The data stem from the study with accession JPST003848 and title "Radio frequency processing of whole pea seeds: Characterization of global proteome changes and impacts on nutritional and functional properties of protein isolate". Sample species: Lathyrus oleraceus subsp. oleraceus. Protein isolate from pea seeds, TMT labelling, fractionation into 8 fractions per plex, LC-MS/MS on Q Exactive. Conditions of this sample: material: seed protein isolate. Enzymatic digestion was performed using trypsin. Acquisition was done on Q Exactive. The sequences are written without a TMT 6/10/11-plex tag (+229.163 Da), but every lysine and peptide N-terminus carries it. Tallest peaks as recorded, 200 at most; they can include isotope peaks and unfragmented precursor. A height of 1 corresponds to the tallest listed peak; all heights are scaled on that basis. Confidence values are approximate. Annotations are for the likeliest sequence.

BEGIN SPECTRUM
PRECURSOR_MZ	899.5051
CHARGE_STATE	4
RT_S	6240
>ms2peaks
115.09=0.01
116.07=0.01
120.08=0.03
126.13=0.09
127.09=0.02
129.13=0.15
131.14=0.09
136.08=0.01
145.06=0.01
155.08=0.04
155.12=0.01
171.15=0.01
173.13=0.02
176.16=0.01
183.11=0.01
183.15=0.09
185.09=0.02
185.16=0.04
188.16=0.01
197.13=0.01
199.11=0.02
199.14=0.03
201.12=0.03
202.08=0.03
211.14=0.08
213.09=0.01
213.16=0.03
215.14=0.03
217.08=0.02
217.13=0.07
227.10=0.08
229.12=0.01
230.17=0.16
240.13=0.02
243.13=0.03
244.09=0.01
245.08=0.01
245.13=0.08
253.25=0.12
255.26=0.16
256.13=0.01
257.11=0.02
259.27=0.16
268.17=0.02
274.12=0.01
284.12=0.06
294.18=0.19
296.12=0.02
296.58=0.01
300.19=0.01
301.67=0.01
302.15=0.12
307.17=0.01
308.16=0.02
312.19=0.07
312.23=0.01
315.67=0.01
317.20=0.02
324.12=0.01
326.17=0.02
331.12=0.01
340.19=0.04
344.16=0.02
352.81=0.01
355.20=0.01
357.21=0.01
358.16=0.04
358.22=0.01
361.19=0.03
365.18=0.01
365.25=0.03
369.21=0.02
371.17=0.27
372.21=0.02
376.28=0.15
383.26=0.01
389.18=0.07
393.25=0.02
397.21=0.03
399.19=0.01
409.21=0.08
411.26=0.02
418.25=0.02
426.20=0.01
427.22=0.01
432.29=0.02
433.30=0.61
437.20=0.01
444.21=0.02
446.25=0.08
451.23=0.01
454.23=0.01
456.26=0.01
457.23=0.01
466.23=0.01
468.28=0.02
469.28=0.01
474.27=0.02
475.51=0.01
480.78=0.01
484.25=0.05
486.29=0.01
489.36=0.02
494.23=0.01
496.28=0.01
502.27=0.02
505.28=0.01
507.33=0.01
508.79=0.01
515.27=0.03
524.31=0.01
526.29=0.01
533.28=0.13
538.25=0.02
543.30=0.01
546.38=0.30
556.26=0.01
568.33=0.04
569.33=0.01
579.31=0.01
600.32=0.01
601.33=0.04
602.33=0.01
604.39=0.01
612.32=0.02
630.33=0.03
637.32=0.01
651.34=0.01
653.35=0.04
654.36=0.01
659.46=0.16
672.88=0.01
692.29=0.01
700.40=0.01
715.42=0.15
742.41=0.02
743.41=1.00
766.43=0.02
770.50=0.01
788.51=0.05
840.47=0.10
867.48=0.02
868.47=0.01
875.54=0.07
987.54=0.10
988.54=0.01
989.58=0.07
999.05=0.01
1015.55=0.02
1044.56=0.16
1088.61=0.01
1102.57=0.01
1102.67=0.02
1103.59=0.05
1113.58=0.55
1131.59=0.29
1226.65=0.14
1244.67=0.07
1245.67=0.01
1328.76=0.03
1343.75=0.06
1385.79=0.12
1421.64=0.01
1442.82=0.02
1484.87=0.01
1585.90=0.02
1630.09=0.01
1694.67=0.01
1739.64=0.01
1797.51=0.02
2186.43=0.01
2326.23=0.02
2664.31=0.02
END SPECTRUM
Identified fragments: 120.08 (immonium F), 126.13 (reporter ion), 127.09 (int. GP-CO), 129.13 (reporter ion), 131.14 (reporter ion), 145.06 (int. GS), 155.08 (int. GP), 171.15 (int. VV-CO), 173.13 (int. SI-CO), 183.11 (int. SI-H2O), 183.15 (int. PL-CO), 185.09 (int. SP), 185.16 (int. IV-CO), 197.13 (int. LT-H2O), 199.11 (int. PE-CO), 199.14 (int. VV), 201.12 (int. SI), 202.08 (int. NS), 211.14 (int. PL), 213.09 (int. DP), 213.16 (int. IV), 215.14 (int. LT), 217.08 (int. ES), 217.13 (int. PF-CO), 227.10 (int. PE), 230.17 (tag ion), 243.13 (int. LE), 245.08 (int. ED), 245.13 (int. PF), 284.12 (int. GPE), 294.18 (int. PLT-H2O), 300.19 (int. SIV), 302.15 (int. PFG), 312.19 (int. PLT), 312.23 (int. IVV), 317.20 (b1), 326.17 (int. DPL), 331.12 (int. NSE), 340.19 (int. PEL), 355.20 (int. TVGP), 357.21 (int. GSIV), 358.16 (int. LED), 376.28 (y1), 389.18 (int. PFGS), 397.21 (int. GPEL), 411.26 (int. PLTV), 418.25 (a2), 427.22 (int. ESPL), 433.30 (y2), 444.21 (int. ELNS), 446.25 (b2), 454.23 (int. PELN), 457.23 (int. VLED), 468.28 (int. PLTVG), 469.28 (int. PLTVG iso1), 486.29 (y7-H2O++), 502.27 (int. PFGSI), 505.28 (a3), 515.27 (b3-H2O), 533.28 (b3), 546.38 (y3), 601.33 (int. PFGSIV), 602.33 (a4), 612.32 (b4-H2O), 630.33 (b4), 659.46 (y4), 715.42 (a5), 743.41 (b5), 766.43 (y27++++), 770.50 (y5-H2O), 788.51 (y5), 840.47 (b6), 875.54 (y6), 987.54 (b7), 988.54 (b7 iso1), 989.58 (y7), 1044.56 (b8), 1102.67 (y8), 1103.59 (a9), 1113.58 (b9-H2O), 1131.59 (b9), 1244.67 (b10), 1245.67 (b10 iso1), 1328.76 (y10), 1343.75 (b11), 1385.79 (y11), 1442.82 (b12), 1585.90 (y13)
Top hit: SESPLPFGSIVVLEDPLTVGPELNSELIGK
Reliability: secure, 99%
Modified residues: only the fixed ones
Elemental formula: C158[13C]8H270N34[15N]2O51
Monoisotopic mass: 3593.9850 Da
Matched intensity: 77%
Bonds covered: 23 of 29
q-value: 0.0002
Observed mass: 3593.991 Da